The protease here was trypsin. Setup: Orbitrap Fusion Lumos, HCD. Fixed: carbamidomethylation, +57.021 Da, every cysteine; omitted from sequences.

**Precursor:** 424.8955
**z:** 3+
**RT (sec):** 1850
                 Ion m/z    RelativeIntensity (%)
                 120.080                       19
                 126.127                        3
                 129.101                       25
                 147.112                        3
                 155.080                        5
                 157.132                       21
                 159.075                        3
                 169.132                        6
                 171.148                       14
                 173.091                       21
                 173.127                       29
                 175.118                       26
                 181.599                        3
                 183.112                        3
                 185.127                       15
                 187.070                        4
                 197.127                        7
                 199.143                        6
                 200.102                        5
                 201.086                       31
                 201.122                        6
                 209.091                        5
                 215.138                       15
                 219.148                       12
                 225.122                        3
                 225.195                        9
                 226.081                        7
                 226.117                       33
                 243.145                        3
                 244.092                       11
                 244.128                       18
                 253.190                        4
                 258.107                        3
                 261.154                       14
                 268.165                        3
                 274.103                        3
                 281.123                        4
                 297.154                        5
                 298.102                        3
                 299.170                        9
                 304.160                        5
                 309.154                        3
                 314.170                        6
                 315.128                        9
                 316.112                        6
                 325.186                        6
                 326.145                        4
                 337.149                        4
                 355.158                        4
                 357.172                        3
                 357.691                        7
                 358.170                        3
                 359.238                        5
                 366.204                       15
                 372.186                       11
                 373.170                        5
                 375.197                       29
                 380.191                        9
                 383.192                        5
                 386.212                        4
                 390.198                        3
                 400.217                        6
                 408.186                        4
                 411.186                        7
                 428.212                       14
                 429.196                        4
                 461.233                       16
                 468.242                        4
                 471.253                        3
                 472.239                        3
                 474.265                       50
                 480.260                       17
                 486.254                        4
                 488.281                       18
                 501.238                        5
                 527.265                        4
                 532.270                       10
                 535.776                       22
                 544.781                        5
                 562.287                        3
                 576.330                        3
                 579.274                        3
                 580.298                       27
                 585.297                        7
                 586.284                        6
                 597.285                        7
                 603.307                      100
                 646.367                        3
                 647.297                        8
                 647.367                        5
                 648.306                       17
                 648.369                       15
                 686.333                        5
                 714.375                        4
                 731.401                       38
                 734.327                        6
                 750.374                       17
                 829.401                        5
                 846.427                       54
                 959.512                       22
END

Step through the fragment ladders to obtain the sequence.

The precursor is at m/z 424.8955, its charge is 3+, and its neutral mass is 1271.665 Da.

y series, C-terminal residue first, counted from water plus a proton (19.018):
y1 175.118: +156.100 = R
y2 304.160: +129.042 = E
y3 375.197: +71.037 = A
y4 474.265: +99.068 = V
y5 603.307: +129.042 = E
y6 731.401: +128.094 = K
y7 846.427: +115.026 = D
y8 959.512: +113.085 = L/I
From the final y ion to the whole peptide (MH+): 313.16 = residues left unassigned

b-ion series, N-terminus onward, starting at 1.007 (a proton):
b2 185.127: +184.120 = a gap that could be A + L/I
b3 314.170: +129.043 = E

Result: [184.120]ELDKEVAER, incomplete where a mass is shown. Any L could be I.

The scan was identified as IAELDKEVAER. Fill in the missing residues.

- IA: calculated 184.121, observed 184.120
Peptide mass: 1271.672 Da (calculated).

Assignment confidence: high
Interpreted peaks: 175.118 y1; 304.160 y2; 375.197 y3; 474.265 y4; 603.307 y5; 731.401 y6; 366.204 y6^2; 846.427 y7; 959.512 y8; 480.260 y8^2; 544.781 y9^2; 580.298 y10^2; 185.127 b2; 314.170 b3; 358.170 y3-17; 585.297 y5-18; 586.284 y5-17; 714.375 y6-17; 357.691 y6-17^2; 829.401 y7-17; 471.253 y8-18^2; 535.776 y9-18^2; 157.132 a2; 173.091 AE-28 internal; 201.086 AE internal; 244.128 DK internal; 355.158 DKE-18 internal; 373.170 DKE internal; 429.196 AELD internal; 472.239 DKEV internal; 486.254 ELDK internal